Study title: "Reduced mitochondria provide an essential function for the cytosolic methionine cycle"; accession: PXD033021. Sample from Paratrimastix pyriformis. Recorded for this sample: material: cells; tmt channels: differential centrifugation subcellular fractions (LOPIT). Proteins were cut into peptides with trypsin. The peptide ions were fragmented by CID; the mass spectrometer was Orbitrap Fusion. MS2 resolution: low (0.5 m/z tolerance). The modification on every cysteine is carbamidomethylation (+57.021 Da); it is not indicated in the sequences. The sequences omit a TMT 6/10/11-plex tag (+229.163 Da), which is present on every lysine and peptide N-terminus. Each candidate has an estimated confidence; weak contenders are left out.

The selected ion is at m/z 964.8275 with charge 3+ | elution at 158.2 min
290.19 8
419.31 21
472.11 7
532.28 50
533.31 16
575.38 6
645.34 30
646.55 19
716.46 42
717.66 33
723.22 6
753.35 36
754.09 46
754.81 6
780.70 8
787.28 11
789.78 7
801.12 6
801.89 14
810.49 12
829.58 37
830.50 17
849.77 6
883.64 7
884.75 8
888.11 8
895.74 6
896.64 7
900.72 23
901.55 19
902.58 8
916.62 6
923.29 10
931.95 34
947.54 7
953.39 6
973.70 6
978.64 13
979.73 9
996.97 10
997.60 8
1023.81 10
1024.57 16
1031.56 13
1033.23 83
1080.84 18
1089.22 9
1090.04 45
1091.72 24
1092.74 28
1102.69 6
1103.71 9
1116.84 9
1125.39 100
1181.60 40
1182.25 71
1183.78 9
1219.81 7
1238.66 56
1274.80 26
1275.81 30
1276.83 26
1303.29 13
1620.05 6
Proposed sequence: LM[+15.9949]ATNTTLGADNGIGDAMALAILEDR
Estimated probability: 0.99
Also possible: n/a
Chemical formula: C118[13C]4H207N32[15N]O43S2
Precursor error: +1.2 ppm
Explained intensity: 41%
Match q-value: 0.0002
Protein: Aminoacyl-histidine dipeptidase (PAPYR_4967, A0ABQ8UIW2)
Residues: 113-138
Measured neutral mass: 2891.461 Da
Order taken from the database: M2-T7, G9-A10, D11-N12, G15-D16, D25-R26
Peaks accounted for:
290.19 8 y2
419.31 21 y3
472.11 7 unassigned
532.28 50 y4
533.31 16 y4 isotope
575.38 6 unassigned
645.34 30 y5
646.55 19 unassigned
716.46 42 y6
717.66 33 unassigned
723.22 6 y14^2+
753.35 36 b13^2+
754.09 46 unassigned
754.81 6 unassigned
780.70 8 unassigned
787.28 11 unassigned
789.78 7 unassigned
801.12 6 b14-18^2+
801.89 14 unassigned
810.49 12 unassigned
829.58 37 y7
830.50 17 y7 isotope
849.77 6 unassigned
883.64 7 y8-17
884.75 8 unassigned
888.11 8 unassigned
895.74 6 unassigned
896.64 7 unassigned
900.72 23 y8
901.55 19 unassigned
902.58 8 unassigned
916.62 6 unassigned
923.29 10 unassigned
931.95 34 b17^2+
947.54 7 unassigned
953.39 6 unassigned
973.70 6 unassigned
978.64 13 b7
979.73 9 b7 isotope
996.97 10 b18^2+
997.60 8 unassigned
1023.81 10 b19-18^2+
1024.57 16 unassigned
1031.56 13 y9
1033.23 83 unassigned
1080.84 18 unassigned
1089.22 9 b20^2+
1090.04 45 unassigned
1091.72 24 b8
1092.74 28 unassigned
1102.69 6 y10
1103.71 9 unassigned
1116.84 9 unassigned
1125.39 100 unassigned
1181.60 40 b22^2+
1182.25 71 unassigned
1183.78 9 unassigned
1219.81 7 b10
1238.66 56 unassigned
1274.80 26 y12
1275.81 30 y25^2+
1276.83 26 unassigned
1303.29 13 unassigned
1620.05 6 unassigned